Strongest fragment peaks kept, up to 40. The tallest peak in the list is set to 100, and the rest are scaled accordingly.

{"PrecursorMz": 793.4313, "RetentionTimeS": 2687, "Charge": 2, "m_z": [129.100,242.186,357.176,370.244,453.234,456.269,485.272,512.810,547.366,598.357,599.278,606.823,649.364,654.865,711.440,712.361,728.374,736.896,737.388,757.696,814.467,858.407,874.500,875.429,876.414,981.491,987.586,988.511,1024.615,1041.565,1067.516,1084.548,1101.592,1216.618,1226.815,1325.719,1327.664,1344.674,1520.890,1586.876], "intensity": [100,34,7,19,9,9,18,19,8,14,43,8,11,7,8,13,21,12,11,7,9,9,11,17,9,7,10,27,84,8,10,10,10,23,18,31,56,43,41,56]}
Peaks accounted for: y5 (599.278); y6 (712.361); y7 (875.429); y8 (988.511); y9 (1101.592); y10 (1216.618); y11 (1344.674); y12²⁺ (736.896); b2 (242.186); b3 (370.244); b4 (485.272); b5 (598.357); b6 (711.440); b7 (874.500); b8 (987.586); b11 (1325.719); y12-NH3²⁺ (728.374); int QDI (357.176)
Best candidate: LKQDILYLHNSLE
Probability correct: 0.99
Mods: none
Elemental formula: C72H116N18O22
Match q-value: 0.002
Source protein: EF-hand calcium-binding domain-containing protein 14 (EFCAB14, O75071)
Residues: 263-275
Neutral mass: 1584.848 Da
Order not fixed by the main ion series: H9-S11, L12-E13

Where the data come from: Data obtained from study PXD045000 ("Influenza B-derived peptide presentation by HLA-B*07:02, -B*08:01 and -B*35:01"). The sample was sourced from Homo sapiens. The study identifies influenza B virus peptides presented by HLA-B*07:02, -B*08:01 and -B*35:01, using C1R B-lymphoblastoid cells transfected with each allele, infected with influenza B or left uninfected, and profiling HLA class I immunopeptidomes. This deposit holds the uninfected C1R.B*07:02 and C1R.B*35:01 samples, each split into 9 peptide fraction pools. The experiment did not involve protease digestion of the sample. Recorded on Q Exactive.